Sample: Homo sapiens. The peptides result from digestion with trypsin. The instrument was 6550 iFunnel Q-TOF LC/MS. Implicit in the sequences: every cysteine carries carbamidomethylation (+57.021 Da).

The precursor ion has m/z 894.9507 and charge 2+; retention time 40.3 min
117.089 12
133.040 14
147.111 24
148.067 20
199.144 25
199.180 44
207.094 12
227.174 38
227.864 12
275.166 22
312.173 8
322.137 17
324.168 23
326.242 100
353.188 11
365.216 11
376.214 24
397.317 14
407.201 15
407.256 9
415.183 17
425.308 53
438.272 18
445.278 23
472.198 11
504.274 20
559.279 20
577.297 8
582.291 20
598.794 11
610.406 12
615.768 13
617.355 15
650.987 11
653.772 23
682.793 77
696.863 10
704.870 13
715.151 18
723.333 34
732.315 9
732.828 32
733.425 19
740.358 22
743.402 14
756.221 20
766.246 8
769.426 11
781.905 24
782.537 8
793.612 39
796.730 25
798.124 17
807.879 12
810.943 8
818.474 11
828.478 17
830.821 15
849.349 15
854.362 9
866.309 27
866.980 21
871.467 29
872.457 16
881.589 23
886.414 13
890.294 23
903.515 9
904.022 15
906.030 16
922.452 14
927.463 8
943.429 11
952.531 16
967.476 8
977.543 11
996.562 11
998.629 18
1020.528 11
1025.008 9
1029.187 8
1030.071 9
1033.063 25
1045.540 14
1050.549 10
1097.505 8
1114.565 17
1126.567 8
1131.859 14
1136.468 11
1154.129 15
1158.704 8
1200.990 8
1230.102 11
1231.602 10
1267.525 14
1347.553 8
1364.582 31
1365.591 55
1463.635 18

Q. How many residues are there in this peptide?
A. Peptide length = 15 residues.

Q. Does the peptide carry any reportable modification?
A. The answer is no.

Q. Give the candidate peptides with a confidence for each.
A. LLVVPMDGSHWFTMR
Assignment confidence: 0.99

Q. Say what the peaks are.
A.
| m/z | ion |
|---|---|
| 407.201 | y3 |
| 740.358 | y5 |
| 1136.468 | y9 |
| 1267.525 | y10 |
| 1364.582 | y11 |
| 682.793 | y11^2+ |
| 1463.635 | y12 |
| 732.315 | y12^2+ |
| 227.174 | b2 |
| 326.242 | b3 |
| 425.308 | b4 |
| 807.879 | b14^2+ |
| 723.333 | y5-NH3 |
| 1347.553 | y11-NH3 |
| 199.180 | a2 |
| 397.317 | a4 |

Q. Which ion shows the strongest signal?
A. Ion b3 is the peak at m/z 326.242: the first 3 residues (LLV), charge 1+.

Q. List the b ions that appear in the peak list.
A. b2, b3, b4 and b14.